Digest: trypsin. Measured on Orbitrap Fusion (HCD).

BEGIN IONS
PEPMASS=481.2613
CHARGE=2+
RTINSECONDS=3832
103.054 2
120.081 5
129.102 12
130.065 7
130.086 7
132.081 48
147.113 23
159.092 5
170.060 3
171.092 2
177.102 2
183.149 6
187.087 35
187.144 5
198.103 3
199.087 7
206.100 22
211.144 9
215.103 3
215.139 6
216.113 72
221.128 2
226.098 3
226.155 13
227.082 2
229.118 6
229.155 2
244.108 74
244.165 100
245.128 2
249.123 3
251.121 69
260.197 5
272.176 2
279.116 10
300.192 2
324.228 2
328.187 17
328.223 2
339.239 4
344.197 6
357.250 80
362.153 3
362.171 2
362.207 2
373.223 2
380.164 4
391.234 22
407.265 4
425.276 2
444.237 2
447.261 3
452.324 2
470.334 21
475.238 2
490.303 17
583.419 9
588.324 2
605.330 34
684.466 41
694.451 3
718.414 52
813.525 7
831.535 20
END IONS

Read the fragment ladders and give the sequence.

The precursor ion (m/z 481.2613, charge 2+) has a neutral mass of 960.508 Da.

y series, read from the C-terminus, beginning at water plus a proton (19.018):
y1 147.113: +128.095 = K
y2 244.165: +97.052 = P
y3 391.234: +147.069 = F
y4 490.303: +99.069 = V
y5 605.330: +115.027 = D
y6 718.414: +113.084 = L/I
Last y ion to MH+: 243.10 = a gap consistent with D + Q, or E + N, or G + W

Partial sequence: (243.10 Da)LDVFPK. L is written for L/I.

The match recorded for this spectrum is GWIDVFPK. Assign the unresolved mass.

- GW: calculated 243.101, observed 243.10
Total: 960.507 Da calculated, 960.508 Da from the precursor.

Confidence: very strong
What each peak is: 120.081 F immonium | 129.102 y1-H2O | 130.086 y1-NH3 | 147.113 y1 | 159.092 W immonium | 215.103 int DV | 216.113 a2 | 226.098 b2-H2O | 226.155 y2-H2O | 229.118 int ID | 244.108 b2 | 244.165 y2 | 245.128 int FP | 328.187 int IDV | 344.197 int VFP | 362.171 int DVF | 373.223 y3-H2O | 391.234 y3 | 444.237 y7-NH3++ | 490.303 y4 | 605.330 y5 | 718.414 y6